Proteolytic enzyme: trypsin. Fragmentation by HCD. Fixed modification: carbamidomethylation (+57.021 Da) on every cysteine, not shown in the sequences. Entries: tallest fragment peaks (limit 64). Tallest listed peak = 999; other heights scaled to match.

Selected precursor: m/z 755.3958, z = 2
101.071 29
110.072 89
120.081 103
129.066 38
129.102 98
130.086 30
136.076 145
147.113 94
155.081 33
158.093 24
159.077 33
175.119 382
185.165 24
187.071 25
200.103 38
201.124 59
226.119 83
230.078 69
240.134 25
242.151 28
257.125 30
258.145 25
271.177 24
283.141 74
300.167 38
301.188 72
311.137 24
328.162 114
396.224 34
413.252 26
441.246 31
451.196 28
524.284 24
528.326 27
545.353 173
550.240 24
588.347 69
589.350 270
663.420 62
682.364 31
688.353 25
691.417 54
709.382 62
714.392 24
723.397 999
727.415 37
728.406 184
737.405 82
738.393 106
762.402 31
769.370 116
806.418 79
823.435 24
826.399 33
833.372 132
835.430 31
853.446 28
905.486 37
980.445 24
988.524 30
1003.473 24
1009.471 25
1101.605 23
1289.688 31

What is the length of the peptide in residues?
14 amino acid residues.

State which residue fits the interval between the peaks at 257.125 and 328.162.
The match is alanine (A): gap 71.037, residue mass 71.037.

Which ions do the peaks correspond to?
y1 +R	175.119
y4 +ITR	545.353
y6 +YD	823.435
b2 +GA	129.066
b3 +A	200.103
b4 +G	257.125
b5 +A	328.162
b6 +L	441.246
y1-NH3	158.093
y4-NH3	528.326
y6-NH3	806.418
y7-NH3	905.486
y12-H2O++	682.364
b7-CH4SO	524.284
a2	101.071
a5	300.167
a6	413.252
parent-CH4SO++	723.397
int GAL	242.151
immonium Y	136.076

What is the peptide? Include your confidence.
GAAGALM(+15.99)VYDITRR
ID confidence: 99%
Lower-ranked matches: -

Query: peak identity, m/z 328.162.
What appears at m/z 328.162 is b5, namely the first 5 residues (GAAGA), charge 1+.